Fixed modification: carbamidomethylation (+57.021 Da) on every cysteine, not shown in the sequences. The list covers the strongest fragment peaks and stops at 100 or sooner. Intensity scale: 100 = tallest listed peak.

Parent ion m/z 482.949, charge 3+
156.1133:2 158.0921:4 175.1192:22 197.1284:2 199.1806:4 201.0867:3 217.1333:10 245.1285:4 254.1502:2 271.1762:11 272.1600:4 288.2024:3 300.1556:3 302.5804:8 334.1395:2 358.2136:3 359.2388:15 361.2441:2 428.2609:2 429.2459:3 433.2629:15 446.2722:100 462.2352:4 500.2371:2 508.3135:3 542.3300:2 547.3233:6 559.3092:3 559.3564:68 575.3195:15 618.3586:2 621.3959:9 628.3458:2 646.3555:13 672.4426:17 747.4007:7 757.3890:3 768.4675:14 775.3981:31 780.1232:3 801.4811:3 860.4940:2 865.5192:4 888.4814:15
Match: KFEGIAEIISAIR - 99%
Formula: C66H111N17O19
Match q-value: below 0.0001
Source protein: S-methyl-5-thioribose kinase (KK1_008044, A0A151U7P3)
Organism: Cajanus cajan
Ion assignments: y1-NH3 158.0921; y1 175.1192; internal AE 201.0867; internal ISA-H2O 254.1502; y2-NH3 271.1762; internal ISA 272.1600; y2 288.2024; internal EGI 300.1556; internal FEG 334.1395; y3 359.2388; y4-H2O 428.2609; y4-NH3 429.2459; y4 446.2722; b4 462.2352; y5-NH3 542.3300; a5 547.3233; y5 559.3564; b5 575.3195; a6 618.3586; b6-H2O 628.3458; b6 646.3555; y6 672.4426; a7 747.4007; b7-H2O 757.3890; b7 775.3981; y7 801.4811; b8 888.4814
Likely interfering peptide: VPFLFTIK/2 at m/z 482.80, with b2 197.1284; y3 361.2441; y4 508.3135; y5 621.3959; y6 768.4675; y7 865.5192

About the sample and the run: The sample was obtained from Cajanus cajan. The sample: material: leaf. The enzyme used for digestion was trypsin. The mass spectrometer was Q Exactive HF.